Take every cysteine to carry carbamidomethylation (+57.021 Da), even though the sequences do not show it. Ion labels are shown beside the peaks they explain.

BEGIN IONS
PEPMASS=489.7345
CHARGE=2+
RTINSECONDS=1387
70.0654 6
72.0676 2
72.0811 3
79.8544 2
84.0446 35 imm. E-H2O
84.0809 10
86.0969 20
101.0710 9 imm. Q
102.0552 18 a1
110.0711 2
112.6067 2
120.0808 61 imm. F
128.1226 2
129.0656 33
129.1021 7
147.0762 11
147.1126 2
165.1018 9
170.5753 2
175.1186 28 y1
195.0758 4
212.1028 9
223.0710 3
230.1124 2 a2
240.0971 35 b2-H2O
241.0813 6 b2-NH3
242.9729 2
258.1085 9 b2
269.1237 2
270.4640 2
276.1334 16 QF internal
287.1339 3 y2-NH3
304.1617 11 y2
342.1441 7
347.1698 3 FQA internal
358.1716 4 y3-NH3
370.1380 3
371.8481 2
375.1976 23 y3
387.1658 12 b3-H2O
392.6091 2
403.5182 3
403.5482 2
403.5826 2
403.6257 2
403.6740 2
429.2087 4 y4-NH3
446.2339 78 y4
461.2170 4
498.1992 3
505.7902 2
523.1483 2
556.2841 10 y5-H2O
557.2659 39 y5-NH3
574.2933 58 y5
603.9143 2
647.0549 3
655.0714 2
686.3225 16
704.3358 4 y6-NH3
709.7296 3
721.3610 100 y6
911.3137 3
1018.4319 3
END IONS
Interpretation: EQFQAAER, 99%
PTMs: none
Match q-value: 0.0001

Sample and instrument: Source organism: Schistosoma mansoni. Conditions of this sample: material: esophageal fragment of adult worm; time: adult, 45 days after mouse infection. The peptides come from proteins digested with trypsin. The instrument in this experiment was Q Exactive HF.